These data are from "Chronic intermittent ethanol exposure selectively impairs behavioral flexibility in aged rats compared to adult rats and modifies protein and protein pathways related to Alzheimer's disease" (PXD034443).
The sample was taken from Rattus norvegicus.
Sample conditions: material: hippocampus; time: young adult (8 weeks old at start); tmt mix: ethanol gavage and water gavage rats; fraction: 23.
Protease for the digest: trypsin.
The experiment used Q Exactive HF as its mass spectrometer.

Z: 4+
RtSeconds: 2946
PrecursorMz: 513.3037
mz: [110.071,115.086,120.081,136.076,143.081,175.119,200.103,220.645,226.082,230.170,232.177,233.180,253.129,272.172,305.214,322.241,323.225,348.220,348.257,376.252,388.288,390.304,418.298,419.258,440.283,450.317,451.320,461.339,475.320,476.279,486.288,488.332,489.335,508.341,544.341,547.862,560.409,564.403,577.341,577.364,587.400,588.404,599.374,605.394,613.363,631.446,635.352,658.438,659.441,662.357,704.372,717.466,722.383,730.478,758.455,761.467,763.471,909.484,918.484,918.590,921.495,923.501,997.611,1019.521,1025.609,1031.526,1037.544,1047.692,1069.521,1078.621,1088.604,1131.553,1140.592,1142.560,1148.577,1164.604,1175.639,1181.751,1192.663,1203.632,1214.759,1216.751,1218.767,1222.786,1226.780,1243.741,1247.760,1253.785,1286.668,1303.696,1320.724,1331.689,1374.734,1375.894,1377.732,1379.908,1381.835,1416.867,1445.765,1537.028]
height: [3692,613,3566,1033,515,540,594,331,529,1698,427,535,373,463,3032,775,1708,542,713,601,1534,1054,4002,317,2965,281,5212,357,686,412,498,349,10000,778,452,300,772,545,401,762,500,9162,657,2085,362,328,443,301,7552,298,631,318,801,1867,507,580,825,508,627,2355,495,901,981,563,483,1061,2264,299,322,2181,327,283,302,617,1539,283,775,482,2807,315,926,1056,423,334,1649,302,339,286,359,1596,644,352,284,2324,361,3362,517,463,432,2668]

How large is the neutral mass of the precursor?
Result 2049.186 Da; calc: (m/z − 1.00728) × 4.

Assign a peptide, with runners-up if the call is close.
[+304.2071]-LGC[+57.0215]SFSGK[+304.2071]PGK[+304.2071] (0.99)

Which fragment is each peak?
451.320 y1, 418.298 b1, 120.081 F immonium, 305.214 cleaved tag, 605.394 y3, 390.304 a1, 722.383 b4, 508.341 y2, 475.320 b2, 704.372 b4-H2O, 1181.751 y6, 635.352 b3, 547.862 y5^2

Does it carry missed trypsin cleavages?
It has none.